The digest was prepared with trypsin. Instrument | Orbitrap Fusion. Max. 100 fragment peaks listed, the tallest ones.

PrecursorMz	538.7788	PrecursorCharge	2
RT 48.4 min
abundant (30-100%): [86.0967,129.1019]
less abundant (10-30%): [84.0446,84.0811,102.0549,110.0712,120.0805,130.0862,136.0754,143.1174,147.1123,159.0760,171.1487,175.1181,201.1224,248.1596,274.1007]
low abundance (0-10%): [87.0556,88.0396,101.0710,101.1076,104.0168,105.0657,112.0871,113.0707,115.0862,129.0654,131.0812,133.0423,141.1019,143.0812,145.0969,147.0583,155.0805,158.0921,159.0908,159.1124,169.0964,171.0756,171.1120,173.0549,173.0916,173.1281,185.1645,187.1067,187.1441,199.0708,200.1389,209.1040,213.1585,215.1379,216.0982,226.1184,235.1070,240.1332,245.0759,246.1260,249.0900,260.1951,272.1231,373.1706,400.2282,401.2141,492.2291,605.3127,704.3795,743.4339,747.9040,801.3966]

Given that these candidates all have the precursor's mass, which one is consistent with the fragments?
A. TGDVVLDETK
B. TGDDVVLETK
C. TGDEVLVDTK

A. Count the b and y ions that match: 8 for A, 4 for B and 4 for C.

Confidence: almost certain
Peak labels: 86.0967 imm L/I, 129.1019 y1-18, 84.0811 imm K-17, 147.1123 y1, 274.1007 b3, 84.0446 imm E-18, 159.0760 b2, 130.0862 y1-17, 248.1596 y2, 102.0549 imm E, 704.3795 y6, 605.3127 y5, 88.0396 imm D, 131.0812 a2, 492.2291 y4, 272.1231 int GDV, 373.1706 b4, 101.1076 imm K